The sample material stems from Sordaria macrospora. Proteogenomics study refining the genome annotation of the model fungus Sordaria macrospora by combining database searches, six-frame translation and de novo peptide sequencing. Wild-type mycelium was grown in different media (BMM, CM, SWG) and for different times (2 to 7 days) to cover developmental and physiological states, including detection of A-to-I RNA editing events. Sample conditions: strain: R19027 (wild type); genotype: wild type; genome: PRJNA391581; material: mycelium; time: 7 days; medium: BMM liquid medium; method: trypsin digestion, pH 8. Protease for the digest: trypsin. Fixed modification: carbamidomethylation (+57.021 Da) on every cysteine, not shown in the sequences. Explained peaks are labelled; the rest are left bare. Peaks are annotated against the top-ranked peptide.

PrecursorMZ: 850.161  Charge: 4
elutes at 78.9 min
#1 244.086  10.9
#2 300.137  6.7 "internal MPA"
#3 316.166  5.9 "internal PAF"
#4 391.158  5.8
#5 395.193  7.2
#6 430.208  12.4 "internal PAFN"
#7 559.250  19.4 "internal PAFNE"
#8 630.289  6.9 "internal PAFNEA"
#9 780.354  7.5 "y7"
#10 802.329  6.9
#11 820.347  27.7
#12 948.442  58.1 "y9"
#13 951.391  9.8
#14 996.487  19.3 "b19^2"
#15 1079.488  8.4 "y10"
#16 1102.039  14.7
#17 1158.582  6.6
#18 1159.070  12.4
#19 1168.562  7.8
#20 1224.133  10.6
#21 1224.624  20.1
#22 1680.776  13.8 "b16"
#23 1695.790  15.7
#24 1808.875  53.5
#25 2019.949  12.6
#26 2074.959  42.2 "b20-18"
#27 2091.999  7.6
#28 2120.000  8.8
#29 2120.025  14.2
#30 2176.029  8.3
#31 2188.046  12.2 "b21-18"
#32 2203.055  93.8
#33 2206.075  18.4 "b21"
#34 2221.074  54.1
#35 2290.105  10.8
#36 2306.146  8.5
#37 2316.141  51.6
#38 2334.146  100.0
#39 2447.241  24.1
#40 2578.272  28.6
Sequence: GDVLMTNHPSYGGTHLPDVTLIMPAFNEAGDK
Confidence in the match: 60%
Not ruled out: anything else 40%